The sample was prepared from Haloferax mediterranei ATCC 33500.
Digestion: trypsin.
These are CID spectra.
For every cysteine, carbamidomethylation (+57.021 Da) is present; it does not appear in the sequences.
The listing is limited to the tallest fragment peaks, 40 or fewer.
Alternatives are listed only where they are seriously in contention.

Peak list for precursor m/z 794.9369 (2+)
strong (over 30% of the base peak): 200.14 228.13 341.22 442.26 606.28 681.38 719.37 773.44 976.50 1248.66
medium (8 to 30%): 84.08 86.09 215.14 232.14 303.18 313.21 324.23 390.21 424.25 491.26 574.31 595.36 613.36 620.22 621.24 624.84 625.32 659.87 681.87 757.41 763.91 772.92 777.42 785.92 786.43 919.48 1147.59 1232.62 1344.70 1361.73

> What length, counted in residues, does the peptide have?
15 residues long.

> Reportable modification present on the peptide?
Yes, the following: carbamylation on K5.

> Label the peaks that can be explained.
  232.14 y2 +GR
  303.18 y3 +A
  390.21 y4 +S
  491.26 y5 +T
  606.28 y6 +D
  719.37 y7 +I
  919.48 y9 +SI
  976.50 y10 +G
  1147.59 y11 +K[+43.0058]
  574.31 y11^2
  1248.66 y12 +T
  624.84 y12^2
  1361.73 y13 +I
  681.38 y13^2
  228.13 b2 +NI
  341.22 b3 +I
  442.26 b4 +T
  613.36 b5 +K[+43.0058]
  757.41 b7 +GS
  1344.70 y13-17
  424.25 b4-18
  595.36 b5-18
  200.14 a2
  785.92 parent-18^2
  786.43 parent-17^2
  215.14 internal IT
  86.09 imm. L/I

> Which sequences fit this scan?
NIITK[+43.0058]GSIIDTSAGR 0.90

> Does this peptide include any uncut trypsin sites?
It has none.